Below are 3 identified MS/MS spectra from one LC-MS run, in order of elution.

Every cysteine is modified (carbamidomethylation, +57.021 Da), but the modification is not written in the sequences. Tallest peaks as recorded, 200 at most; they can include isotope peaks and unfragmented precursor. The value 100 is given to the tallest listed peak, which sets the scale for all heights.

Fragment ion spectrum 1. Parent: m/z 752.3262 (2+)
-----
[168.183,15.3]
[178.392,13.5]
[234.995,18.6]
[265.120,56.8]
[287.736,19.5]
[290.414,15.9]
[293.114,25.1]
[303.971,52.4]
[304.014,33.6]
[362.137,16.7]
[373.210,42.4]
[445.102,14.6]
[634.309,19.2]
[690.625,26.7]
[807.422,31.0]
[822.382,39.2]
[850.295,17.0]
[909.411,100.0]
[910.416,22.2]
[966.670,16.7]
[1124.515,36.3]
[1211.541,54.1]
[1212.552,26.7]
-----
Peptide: EYSSQSSTSSSPEK - fairly high, 90%
Matched intensity: 61%
Cleavages seen: 6 of 13
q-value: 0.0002
Protein: Ankyrin 3 (ANK3, A0AAA9RXF1)
Observed mass: 1502.638 Da
Interpreted peaks: 265.120 a2 | 293.114 b2 | 362.137 b3-H2O | 373.210 y3 | 634.309 y6 | 822.382 y8 | 909.411 y9 | 910.416 y9 isotope | 1124.515 y11 | 1211.541 y12 | 1212.552 y12 isotope

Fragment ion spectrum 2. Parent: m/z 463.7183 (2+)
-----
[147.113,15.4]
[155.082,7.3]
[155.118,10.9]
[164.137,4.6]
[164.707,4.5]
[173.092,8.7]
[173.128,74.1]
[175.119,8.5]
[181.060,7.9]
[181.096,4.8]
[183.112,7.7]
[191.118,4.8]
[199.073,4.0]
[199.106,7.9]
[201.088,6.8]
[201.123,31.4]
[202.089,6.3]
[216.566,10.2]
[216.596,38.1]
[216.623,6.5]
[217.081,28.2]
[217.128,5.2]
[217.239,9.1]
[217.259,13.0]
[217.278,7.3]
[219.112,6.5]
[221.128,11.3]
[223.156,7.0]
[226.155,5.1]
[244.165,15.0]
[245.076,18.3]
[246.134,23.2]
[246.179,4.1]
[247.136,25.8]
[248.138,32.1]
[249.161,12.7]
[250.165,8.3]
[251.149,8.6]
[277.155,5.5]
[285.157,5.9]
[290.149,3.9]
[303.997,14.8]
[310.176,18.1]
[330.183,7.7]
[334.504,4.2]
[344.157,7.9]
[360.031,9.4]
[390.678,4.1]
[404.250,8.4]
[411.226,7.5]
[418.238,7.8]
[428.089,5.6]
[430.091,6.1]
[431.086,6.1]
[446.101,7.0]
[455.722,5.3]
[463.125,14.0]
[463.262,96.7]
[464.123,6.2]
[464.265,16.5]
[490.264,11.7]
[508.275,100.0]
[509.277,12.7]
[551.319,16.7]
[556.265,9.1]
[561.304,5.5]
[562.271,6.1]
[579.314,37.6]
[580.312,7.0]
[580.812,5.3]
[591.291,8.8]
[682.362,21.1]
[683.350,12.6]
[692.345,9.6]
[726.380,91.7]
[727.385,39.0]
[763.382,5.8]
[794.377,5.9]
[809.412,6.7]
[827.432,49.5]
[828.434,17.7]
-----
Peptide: DEMFGTVK - fairly high, 90%
Matched intensity: 9%
Cleavages seen: 5 of 7
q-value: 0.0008
Protein: Twinfilin-1 (TWF1, Q56JV6)
Observed mass: 925.422 Da
Interpreted peaks: 147.113 y1 | 217.081 a2 | 245.076 b2 | 246.179 y2 | 404.250 y4 | 551.319 y5 | 682.362 y6 | 794.377 y7-NH3

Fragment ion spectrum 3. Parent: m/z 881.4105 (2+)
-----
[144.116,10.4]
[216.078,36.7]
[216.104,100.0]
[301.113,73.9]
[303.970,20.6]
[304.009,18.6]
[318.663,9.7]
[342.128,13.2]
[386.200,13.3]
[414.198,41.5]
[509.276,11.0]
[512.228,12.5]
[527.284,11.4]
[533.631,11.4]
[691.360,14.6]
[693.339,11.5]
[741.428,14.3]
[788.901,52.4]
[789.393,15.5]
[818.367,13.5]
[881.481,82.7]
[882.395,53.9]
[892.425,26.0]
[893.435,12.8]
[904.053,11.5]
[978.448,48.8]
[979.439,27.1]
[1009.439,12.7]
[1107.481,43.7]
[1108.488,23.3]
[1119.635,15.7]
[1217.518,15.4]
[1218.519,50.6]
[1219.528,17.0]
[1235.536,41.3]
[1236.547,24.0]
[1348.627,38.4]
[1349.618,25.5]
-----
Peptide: GDQLLQEGDDESSAAVK - fairly high, 90%
Matched intensity: 42%
Cleavages seen: 6 of 16
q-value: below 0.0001
Protein: Nidogen-2 (NID2, A7E306)
Observed mass: 1760.806 Da
Interpreted peaks: 301.113 b3 | 414.198 b4 | 509.276 b5-H2O | 527.284 b5 | 691.360 y7 | 978.448 y10 | 1107.481 y11 | 1108.488 y11 isotope | 1217.518 y12-H2O | 1218.519 y12-NH3 | 1219.528 y12-NH3 isotope | 1235.536 y12 | 1236.547 y12 isotope | 1348.627 y13

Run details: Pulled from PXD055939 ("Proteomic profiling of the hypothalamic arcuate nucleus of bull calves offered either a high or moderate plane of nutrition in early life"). In terms of species, the sample is from Bos taurus. Sample conditions: material: hypothalamic arcuate nucleus. Digest: trypsin. The instrument was Q Exactive HF, and the fragmentation method was HCD.